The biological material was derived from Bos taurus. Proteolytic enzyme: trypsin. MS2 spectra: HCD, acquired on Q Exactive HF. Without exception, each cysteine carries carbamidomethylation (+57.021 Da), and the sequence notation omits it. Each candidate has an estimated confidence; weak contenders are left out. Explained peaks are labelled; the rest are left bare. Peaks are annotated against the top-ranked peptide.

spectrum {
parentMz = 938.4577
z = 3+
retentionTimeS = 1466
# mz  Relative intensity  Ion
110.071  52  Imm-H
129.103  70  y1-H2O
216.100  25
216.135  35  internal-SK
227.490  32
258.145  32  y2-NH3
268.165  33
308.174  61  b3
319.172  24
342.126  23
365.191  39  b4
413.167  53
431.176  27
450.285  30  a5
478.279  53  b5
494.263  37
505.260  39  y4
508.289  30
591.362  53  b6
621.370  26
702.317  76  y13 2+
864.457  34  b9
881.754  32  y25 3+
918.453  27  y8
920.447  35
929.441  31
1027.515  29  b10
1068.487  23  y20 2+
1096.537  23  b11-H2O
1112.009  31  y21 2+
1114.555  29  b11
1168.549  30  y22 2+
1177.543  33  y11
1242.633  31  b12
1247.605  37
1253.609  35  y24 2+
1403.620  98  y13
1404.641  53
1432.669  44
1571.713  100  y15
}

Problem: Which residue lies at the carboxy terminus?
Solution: Lysine, K.

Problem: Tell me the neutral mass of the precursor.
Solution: Using (m/z − 1.00728) × 3, the mass is 2812.351 Da.

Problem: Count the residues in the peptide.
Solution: 27 residues long.

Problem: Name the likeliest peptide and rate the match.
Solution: LGHGLLSGEYSKPAPESGDGEQVTEQK
Confidence: almost certain, 99%